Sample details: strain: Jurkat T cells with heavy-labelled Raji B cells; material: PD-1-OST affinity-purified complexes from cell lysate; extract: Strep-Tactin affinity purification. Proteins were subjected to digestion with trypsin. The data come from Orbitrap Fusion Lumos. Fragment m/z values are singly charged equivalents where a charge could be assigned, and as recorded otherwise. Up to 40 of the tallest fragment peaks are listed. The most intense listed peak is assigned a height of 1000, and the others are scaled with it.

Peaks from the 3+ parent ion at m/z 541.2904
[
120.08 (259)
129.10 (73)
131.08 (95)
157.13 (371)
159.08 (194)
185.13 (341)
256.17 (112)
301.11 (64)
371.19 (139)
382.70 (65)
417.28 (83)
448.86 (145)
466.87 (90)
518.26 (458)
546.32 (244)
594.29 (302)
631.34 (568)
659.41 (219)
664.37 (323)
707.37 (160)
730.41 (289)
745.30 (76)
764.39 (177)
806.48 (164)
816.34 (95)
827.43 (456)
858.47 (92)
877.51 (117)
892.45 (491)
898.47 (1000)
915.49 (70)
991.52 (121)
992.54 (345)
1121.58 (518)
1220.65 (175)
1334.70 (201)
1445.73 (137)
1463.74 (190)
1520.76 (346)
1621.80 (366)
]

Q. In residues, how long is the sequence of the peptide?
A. Number of residues: 14.

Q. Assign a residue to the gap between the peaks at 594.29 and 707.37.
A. The gap comes to 113.08. The residue that fits is leucine or isoleucine (L/I), residue mass 113.08.

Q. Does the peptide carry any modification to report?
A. Yes, modified as follows: a heavy SILAC label on R1 and a heavy SILAC label on R14.

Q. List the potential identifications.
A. R[+10.0083]PSENLGQVLFGER[+10.0083]
Match confidence: 0.99

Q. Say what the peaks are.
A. 185.13 is y1; 371.19 is y3; 518.26 is y4; 631.34 is y5; 730.41 is y6; 858.47 is y7; 915.49 is y8; 594.29 is b5; 707.37 is b6; 764.39 is b7; 382.70 is b7++; 892.45 is b8; 991.52 is b9; 898.47 is y8-NH3; 120.08 is immonium F

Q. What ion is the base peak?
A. The peak at m/z 898.47 comes from y8-NH3, that is, the last 8 residues (GQVLFGER), charge 1+ after loss of ammonia.

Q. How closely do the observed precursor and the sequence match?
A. The m/z calculates to 541.2902, so the error is +0.4 ppm.

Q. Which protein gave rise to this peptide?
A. Transmembrane 9 superfamily member 2 (TM9SF2, Q99805), residues 91 to 104.